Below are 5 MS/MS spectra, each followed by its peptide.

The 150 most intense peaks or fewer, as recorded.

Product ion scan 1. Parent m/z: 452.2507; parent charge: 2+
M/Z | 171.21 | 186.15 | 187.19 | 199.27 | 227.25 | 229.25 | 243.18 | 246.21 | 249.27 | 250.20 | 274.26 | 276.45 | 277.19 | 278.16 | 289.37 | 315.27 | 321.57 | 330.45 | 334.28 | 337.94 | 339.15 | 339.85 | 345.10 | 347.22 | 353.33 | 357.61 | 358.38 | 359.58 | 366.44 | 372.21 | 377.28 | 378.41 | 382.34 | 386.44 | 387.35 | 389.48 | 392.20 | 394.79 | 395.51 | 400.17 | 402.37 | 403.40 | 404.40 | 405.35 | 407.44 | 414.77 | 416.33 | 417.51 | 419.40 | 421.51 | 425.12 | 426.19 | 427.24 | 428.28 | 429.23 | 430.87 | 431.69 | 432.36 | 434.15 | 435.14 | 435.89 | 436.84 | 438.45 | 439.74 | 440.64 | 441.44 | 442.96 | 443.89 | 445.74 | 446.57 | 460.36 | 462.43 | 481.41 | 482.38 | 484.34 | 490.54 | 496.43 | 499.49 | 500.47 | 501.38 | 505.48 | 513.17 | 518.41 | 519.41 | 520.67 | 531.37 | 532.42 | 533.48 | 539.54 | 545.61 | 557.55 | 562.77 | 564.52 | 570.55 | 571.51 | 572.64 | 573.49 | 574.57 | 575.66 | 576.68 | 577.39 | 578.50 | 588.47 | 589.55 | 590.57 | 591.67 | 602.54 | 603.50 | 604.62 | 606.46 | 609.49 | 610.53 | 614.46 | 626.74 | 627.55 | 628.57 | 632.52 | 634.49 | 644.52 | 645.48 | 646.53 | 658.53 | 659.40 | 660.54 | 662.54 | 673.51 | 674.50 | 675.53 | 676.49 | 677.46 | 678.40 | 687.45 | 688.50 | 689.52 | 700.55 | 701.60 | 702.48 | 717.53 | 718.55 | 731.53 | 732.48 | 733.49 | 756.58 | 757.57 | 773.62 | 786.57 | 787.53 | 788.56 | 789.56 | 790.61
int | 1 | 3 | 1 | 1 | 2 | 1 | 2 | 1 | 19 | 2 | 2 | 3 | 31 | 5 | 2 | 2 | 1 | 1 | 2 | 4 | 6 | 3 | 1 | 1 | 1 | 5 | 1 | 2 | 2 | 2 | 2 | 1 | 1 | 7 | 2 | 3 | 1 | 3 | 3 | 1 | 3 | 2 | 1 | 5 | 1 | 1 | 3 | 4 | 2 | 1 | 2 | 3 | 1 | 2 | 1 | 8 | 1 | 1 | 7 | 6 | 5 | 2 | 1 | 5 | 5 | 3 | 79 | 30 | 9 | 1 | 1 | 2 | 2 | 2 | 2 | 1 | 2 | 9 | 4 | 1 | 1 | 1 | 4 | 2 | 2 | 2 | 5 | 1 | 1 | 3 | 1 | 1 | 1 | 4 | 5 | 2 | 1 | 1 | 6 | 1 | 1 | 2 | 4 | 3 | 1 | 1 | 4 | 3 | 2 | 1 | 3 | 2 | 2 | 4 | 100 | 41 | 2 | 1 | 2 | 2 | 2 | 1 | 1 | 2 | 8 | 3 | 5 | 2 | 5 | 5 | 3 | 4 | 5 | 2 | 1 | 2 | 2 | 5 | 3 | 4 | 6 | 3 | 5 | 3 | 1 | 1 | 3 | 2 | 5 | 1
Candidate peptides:
- FEGALPAAK [99%]
PTMs: none
Matched intensity: 45%
Protein: Thioredoxin (SELMODRAFT_74205, D8QQF6)
Residues: 95-103
Taxon: Selaginella moellendorffii
Peak labels: 386.44: y4; 499.49: y5; 570.55: y6; 627.55: y7; 756.58: y8; 277.19: b2; 334.28: b3; 405.35: b4; 518.41: b5; 249.27: a2; 442.96: parent-H2O++; 519.41: b5 isotope; 628.57: y7 isotope

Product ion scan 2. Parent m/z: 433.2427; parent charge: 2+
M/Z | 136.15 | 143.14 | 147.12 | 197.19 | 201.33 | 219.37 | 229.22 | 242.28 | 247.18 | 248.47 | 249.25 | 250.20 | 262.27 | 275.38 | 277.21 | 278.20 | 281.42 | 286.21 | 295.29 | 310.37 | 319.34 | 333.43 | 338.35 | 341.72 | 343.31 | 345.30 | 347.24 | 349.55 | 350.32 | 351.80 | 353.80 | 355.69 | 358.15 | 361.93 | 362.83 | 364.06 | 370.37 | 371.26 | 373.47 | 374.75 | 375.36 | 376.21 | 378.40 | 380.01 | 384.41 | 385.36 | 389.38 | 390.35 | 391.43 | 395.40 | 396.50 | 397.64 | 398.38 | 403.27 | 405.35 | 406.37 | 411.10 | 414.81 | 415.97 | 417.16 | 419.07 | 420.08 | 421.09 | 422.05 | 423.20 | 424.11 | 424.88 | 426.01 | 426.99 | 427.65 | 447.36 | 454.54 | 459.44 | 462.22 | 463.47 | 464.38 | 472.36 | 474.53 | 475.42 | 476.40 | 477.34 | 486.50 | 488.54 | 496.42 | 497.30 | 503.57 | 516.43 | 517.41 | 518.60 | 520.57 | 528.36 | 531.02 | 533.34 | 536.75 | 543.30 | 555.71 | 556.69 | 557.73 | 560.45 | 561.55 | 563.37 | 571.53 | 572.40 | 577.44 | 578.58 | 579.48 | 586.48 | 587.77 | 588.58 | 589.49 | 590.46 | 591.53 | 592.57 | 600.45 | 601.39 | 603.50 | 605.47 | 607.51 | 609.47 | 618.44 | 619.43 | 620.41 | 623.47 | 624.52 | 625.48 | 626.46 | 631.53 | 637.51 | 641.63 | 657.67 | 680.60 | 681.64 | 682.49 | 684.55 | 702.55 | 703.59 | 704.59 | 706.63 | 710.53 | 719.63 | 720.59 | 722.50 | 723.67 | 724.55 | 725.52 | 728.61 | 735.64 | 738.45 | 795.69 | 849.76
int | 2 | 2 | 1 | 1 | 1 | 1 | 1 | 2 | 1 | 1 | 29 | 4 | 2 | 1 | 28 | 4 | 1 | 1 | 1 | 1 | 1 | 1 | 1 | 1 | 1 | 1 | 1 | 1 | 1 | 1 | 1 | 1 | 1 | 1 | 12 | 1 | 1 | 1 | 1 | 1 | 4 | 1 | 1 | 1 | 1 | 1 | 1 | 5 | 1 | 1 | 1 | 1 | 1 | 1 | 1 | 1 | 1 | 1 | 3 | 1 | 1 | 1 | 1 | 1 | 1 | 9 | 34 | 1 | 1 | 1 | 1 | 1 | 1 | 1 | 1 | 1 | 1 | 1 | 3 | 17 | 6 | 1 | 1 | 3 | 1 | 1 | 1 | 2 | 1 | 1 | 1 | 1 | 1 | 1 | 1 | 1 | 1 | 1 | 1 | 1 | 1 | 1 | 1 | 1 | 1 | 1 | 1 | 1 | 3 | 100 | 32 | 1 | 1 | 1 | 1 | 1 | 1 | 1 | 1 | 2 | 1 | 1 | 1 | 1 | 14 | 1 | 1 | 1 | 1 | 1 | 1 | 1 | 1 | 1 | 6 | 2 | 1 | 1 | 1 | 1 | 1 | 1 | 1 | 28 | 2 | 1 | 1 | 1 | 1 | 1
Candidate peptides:
- YLISNGAK [99%]
PTMs: none
Matched intensity: 54%
Peak labels: 476.40: y5; 589.49: y6; 277.21: b2; 390.35: b3; 477.34: b4; 249.25: a2; 424.11: parent-H2O++; 391.43: b3 isotope; 590.46: y6 isotope

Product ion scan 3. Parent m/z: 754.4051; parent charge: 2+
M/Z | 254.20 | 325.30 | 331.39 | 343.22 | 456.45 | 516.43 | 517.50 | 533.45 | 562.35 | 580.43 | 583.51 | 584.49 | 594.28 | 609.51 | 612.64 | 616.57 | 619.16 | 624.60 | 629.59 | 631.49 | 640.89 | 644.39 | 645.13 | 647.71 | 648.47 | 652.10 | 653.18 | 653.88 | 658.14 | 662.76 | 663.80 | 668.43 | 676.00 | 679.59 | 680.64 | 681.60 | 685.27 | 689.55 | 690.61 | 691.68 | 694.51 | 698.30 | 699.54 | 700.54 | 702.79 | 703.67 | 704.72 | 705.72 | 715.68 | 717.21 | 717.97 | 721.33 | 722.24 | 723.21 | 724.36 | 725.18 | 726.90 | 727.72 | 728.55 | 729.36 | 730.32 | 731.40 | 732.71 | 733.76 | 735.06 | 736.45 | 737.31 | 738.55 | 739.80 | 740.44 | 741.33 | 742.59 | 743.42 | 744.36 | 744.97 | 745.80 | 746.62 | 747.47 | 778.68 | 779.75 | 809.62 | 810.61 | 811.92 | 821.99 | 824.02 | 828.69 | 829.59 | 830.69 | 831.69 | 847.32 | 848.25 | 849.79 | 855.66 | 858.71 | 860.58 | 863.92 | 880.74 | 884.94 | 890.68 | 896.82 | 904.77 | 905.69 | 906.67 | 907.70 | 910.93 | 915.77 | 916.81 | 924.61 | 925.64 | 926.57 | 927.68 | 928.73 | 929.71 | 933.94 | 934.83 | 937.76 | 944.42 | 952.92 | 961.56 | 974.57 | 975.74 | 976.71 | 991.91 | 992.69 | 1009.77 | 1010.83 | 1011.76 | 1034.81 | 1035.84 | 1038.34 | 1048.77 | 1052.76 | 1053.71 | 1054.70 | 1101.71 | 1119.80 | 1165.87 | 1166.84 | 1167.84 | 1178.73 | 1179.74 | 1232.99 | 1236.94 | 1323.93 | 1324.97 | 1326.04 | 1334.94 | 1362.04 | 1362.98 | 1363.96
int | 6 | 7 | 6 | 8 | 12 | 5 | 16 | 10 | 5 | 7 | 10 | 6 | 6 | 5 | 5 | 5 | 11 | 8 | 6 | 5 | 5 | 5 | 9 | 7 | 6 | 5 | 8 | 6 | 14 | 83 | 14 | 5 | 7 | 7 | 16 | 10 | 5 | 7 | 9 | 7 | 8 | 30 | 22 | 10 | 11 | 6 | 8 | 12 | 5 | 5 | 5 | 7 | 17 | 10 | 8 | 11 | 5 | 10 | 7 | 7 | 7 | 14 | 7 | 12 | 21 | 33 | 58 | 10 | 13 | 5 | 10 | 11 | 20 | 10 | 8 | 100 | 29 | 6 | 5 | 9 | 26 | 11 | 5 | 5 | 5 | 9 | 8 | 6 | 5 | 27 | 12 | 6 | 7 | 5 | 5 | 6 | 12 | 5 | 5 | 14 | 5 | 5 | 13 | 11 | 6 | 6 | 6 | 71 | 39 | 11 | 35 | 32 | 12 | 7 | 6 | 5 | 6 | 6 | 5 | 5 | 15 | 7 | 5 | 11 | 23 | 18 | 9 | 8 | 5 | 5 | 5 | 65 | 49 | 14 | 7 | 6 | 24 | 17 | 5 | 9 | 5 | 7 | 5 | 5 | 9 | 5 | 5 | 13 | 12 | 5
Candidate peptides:
- LASAIKDEFGSLEK [99%]
PTMs: none
Matched intensity: 36%
Protein: Superoxide dismutase (SELMODRAFT_231474, D8RG13)
Residues: 108-121
Taxon: Selaginella moellendorffii
Peak labels: 533.45: y5; 680.64: y6; 809.62: y7; 924.61: y8; 1052.76: y9; 1165.87: y10; 583.51: y10++; 1236.94: y11; 619.16: y11++; 1323.93: y12; 662.76: y12++; 698.30: y13++; 456.45: b5; 828.69: b8; 975.74: b9; 1119.80: b11; 1232.99: b12; 1362.04: b13; 516.43: y5-NH3; 325.30: b4-H2O; 1101.71: b11-H2O; 745.80: parent-H2O++; 925.64: y8 isotope; 976.71: b9 isotope; 1053.71: y9 isotope; 1166.84: y10 isotope; 1362.98: b13 isotope

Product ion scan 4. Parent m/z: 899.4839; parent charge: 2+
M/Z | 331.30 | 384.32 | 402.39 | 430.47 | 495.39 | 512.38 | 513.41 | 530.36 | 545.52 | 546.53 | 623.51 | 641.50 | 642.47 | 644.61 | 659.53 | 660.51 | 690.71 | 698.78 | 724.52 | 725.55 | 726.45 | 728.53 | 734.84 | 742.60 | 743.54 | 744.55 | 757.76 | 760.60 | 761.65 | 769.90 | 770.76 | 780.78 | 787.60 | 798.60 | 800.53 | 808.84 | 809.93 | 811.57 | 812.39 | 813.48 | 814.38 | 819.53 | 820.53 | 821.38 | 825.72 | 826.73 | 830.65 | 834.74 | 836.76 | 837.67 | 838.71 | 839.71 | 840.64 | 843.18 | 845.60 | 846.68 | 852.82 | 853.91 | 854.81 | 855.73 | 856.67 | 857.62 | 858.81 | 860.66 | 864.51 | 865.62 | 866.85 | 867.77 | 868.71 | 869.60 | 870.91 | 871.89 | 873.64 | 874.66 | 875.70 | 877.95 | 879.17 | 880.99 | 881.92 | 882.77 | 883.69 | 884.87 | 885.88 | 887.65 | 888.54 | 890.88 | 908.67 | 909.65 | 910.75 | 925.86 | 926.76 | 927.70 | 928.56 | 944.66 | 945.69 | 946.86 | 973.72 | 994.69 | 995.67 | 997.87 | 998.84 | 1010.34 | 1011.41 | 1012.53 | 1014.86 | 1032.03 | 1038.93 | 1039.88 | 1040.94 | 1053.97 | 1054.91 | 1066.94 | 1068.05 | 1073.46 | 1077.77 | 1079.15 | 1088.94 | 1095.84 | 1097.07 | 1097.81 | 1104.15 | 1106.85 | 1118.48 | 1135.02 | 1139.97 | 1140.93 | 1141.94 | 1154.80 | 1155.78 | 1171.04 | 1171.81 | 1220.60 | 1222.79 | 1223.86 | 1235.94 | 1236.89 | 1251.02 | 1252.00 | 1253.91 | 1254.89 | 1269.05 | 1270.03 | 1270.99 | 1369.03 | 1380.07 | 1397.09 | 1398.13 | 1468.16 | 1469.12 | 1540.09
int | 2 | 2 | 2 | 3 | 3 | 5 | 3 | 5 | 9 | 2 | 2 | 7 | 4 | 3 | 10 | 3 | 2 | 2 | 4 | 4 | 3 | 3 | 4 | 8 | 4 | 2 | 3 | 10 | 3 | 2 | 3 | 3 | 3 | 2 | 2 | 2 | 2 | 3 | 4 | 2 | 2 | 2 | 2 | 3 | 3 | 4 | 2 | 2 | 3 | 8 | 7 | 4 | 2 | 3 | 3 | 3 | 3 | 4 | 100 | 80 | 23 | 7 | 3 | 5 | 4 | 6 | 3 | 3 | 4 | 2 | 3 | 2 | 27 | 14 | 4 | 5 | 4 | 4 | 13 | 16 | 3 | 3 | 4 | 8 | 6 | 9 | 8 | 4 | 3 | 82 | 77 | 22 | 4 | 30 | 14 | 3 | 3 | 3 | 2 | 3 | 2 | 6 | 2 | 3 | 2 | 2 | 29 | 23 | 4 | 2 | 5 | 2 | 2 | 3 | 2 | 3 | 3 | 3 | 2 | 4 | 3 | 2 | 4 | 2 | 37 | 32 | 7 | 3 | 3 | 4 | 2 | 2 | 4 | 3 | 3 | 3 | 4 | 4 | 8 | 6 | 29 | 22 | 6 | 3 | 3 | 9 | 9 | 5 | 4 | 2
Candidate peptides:
- TGGDAQETLAPLVDVALK [99%]
PTMs: none
Matched intensity: 49%
Protein: phosphoglucomutase (alpha-D-glucose-1,6-bisphosphate-dependent) (SELMODRAFT_270074, D8TDK3)
Residues: 552-569
Taxon: Selaginella moellendorffii
Peak labels: 430.47: y4; 545.52: y5; 644.61: y6; 757.76: y7; 854.81: y8; 925.86: y9; 1038.93: y10; 1139.97: y11; 1269.05: y12; 1397.09: y13; 331.30: b4; 402.39: b5; 659.53: b7; 760.60: b8; 873.64: b9; 944.66: b10; 1154.80: b12; 1253.91: b13; 836.76: y8-H2O; 1251.02: y12-H2O; 1380.07: y13-NH3; 384.32: b5-H2O; 512.38: b6-H2O; 641.50: b7-H2O; 742.60: b8-H2O; 1235.94: b13-H2O; 890.88: parent-H2O++; 546.53: y5 isotope; 660.51: b7 isotope; 761.65: b8 isotope; 874.66: b9 isotope; 945.69: b10 isotope; 1039.88: y10 isotope; 1140.93: y11 isotope; 1254.89: b13 isotope; 1270.03: y12 isotope; 1398.13: y13 isotope

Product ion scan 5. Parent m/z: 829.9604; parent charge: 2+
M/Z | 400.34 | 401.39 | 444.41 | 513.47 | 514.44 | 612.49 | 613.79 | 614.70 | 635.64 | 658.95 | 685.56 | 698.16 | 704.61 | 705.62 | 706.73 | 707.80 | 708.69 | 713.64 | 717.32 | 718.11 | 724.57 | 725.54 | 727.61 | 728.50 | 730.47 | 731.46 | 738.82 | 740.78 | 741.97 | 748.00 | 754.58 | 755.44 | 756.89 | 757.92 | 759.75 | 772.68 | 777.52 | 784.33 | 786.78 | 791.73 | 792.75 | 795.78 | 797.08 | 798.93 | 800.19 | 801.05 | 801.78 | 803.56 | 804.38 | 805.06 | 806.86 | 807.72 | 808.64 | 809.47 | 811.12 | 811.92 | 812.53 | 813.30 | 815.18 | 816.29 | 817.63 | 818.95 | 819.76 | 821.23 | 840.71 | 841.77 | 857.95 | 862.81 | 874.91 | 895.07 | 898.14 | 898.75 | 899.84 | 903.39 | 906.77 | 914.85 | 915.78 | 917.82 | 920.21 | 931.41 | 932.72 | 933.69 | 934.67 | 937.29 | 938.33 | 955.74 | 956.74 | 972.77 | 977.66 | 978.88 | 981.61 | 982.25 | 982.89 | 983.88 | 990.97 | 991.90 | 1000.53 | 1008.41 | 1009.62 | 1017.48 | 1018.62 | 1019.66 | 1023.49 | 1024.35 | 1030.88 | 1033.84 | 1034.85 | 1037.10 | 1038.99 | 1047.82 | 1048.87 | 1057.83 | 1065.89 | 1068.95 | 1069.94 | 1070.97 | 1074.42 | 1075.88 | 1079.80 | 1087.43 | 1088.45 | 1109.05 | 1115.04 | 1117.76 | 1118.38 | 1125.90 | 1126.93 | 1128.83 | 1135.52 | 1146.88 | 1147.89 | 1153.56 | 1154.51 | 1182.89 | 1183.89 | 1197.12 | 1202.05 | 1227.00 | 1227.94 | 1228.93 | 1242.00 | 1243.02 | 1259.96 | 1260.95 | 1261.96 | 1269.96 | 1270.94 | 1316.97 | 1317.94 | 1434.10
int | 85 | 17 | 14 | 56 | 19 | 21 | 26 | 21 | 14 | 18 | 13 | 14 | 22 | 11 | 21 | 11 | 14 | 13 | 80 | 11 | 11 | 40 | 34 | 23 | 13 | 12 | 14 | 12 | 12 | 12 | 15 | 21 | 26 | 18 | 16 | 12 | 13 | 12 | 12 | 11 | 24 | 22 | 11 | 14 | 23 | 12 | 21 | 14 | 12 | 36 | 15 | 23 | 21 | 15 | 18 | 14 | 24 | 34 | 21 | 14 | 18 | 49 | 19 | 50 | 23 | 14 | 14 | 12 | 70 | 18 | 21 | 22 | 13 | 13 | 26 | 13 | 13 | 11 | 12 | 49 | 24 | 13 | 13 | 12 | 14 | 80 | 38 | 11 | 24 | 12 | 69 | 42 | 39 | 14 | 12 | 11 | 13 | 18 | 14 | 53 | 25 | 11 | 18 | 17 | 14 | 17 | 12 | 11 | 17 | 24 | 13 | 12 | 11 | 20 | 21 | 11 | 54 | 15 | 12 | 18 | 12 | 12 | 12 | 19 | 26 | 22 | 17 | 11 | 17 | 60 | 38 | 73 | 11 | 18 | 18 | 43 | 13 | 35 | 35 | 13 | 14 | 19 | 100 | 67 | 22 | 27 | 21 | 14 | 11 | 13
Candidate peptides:
- LIYSGGIDLDVLPQR [99%]
PTMs: none
Matched intensity: 29%
Peak labels: 400.34: y3; 513.47: y4; 612.49: y5; 727.61: y6; 840.71: y7; 955.74: y8; 1125.90: y10; 1182.89: y11; 1269.96: y12; 717.32: y13++; 704.61: b7; 932.72: b9; 1047.82: b10; 1146.88: b11; 1259.96: b12; 821.23: parent-H2O++; 401.39: y3 isotope; 514.44: y4 isotope; 705.62: b7 isotope; 841.77: y7 isotope; 933.69: b9 isotope; 956.74: y8 isotope; 1048.87: b10 isotope; 1126.93: y10 isotope; 1147.89: b11 isotope; 1260.95: b12 isotope; 1270.94: y12 isotope

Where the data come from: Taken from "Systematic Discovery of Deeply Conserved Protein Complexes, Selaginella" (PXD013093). Sample species: Selaginella moellendorffii. The protease used was trypsin. The instrument used was Orbitrap Fusion Lumos. MS2 resolution: low (0.5 m/z tolerance).